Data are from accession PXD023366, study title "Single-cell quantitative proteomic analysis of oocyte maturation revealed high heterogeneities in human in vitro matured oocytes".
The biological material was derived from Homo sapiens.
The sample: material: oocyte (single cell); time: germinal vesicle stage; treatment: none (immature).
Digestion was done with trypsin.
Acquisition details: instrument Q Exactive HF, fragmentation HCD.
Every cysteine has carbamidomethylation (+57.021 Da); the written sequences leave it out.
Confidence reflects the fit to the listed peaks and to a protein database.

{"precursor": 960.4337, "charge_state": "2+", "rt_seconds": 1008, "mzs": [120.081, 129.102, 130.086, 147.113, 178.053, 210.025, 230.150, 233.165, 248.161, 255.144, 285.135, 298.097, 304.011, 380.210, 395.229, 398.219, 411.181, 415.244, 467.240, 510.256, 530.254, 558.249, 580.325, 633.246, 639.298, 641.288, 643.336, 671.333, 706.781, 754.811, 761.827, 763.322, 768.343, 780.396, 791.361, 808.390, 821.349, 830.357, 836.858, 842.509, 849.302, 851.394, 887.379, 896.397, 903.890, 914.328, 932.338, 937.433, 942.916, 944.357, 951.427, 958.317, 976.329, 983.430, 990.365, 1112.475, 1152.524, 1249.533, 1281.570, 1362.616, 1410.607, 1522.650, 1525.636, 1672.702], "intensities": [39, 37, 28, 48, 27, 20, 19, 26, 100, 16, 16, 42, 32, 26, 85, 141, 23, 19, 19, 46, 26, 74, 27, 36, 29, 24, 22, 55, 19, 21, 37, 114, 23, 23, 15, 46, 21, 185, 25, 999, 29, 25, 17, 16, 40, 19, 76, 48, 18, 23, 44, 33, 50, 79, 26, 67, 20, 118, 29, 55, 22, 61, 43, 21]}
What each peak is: [(147.113, "y1+"), (248.161, "y2+"), (395.229, "y3+"), (510.256, "y4+"), (639.298, "y5+"), (768.343, "y6+"), (896.397, "y7+"), (983.430, "y8+"), (1112.475, "y9+"), (1249.533, "y10+"), (1362.616, "y11+"), (1522.650, "y12+"), (761.827, "y12++"), (830.357, "y13++"), (903.890, "y14++"), (398.219, "b3+"), (558.249, "b4+"), (671.333, "b5+"), (808.390, "b6+"), (937.433, "b7+"), (1152.524, "b9+"), (1281.570, "b10+"), (641.288, "b10++"), (1410.607, "b11+"), (1525.636, "b12+"), (763.322, "b12++"), (1672.702, "b13+"), (836.858, "b13++"), (887.379, "b14++"), (129.102, "y1-H2O+"), (130.086, "y1-NH3+"), (230.150, "y2-H2O+"), (821.349, "y13-H2O++"), (380.210, "b3-H2O+"), (754.811, "b12-NH3++"), (233.165, "a2+"), (530.254, "a4+"), (643.336, "a5+"), (780.396, "a6+"), (951.427, "prec-H2O++"), (285.135, "FH internal"), (298.097, "HC internal"), (411.181, "HCL internal"), (120.081, "imm. F")]
Candidates:
* LFHCLHESQEEDFTK [firm, 99%]
Mods: only the fixed ones | Elemental formula: C84H122N22O28S | Precursor mass error: +0.5 ppm | Matched intensity: 58% | Cleavages seen: 14 of 14 | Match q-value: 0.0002 | From protein: NACHT, LRR and PYD domains-containing protein 13 (NLRP13, Q86W25) | Protein positions: 638-652